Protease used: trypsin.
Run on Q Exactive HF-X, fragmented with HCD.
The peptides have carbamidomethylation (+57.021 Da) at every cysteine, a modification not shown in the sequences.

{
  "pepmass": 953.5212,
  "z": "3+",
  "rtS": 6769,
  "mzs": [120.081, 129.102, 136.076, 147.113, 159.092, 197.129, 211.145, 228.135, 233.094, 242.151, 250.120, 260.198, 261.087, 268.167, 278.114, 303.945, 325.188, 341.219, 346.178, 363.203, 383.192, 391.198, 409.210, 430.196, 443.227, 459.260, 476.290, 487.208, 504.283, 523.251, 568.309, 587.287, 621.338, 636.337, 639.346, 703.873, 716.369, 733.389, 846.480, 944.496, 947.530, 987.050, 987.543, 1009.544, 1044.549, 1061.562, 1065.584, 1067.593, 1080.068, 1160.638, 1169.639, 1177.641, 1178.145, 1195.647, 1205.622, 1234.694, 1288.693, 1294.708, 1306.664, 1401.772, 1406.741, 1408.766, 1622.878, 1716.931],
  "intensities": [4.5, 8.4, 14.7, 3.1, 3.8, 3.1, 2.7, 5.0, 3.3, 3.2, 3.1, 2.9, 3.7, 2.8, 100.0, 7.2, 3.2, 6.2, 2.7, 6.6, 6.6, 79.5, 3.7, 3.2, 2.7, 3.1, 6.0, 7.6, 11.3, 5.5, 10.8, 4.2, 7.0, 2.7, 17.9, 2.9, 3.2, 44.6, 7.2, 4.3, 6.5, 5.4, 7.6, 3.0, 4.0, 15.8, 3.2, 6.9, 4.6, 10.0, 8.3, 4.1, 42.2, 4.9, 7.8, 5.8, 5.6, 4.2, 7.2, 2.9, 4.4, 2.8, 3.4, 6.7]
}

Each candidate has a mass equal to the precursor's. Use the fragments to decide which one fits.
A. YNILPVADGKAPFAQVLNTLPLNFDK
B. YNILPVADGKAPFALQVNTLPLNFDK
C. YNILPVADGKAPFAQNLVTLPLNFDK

B, YNILPVADGKAPFALQVNTLPLNFDK.

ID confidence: 99%
Ions assigned: 120.081 imm. F | 129.102 y1-18 | 136.076 imm. Y | 147.113 y1 | 197.129 int. PV | 211.145 int. LP | 228.135 int. NI | 242.151 int. LQ | 250.120 a2 | 261.087 b2-17 | 268.167 int. PVA | 278.114 b2 | 325.188 int. PLN | 341.219 int. NIL | 363.203 a3 | 383.192 int. PVAD | 391.198 b3 | 409.210 y3 | 443.227 int. QVNT | 476.290 a4 | 504.283 b4 | 523.251 y4 | 568.309 int. PVADGK | 587.287 int. PLNFD | 636.337 y5 | 716.369 y6-17 | 733.389 y6 | 846.480 y7 | 947.530 y8 | 987.050 y18^2 | 1044.549 y19^2 | 1061.562 y9 | 1080.068 y20^2 | 1160.638 y10 | 1169.639 y22-17^2 | 1178.145 y22^2 | 1234.694 y23^2 | 1288.693 y11 | 1401.772 y12 | 1716.931 y15